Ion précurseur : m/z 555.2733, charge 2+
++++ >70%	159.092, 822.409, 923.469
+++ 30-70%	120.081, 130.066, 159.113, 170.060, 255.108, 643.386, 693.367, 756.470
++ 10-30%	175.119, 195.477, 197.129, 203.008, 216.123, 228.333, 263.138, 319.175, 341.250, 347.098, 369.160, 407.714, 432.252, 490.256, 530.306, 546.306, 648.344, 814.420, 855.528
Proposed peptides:
1. WTEFNIGSR [0.99]
PTMs: none
Elemental formula: C50H72N14O15
Precursor mass error: +1.7 ppm
Backbone bonds with an ion: 7 of 8
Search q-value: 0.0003
Observed mass: 1108.532 Da
Interpreted peaks: {"imm. F": 120.081, "imm. W": 159.092, "y1": 175.119, "y3": 319.175, "y4": 432.252, "y5": 546.306, "y6": 693.367, "y7": 822.409, "y8": 923.469}

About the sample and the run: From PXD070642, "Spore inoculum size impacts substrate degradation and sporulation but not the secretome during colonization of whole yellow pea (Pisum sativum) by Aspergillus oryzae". Species in the dataset: Lathyrus oleraceus and Aspergillus oryzae RIB40. Sample details: material: aqueous extract of colonized pea; time: 7 days; medium: whole yellow pea (solid-state fermentation). Protein digestion was performed with trypsin. Instrument | Orbitrap Exploris 480.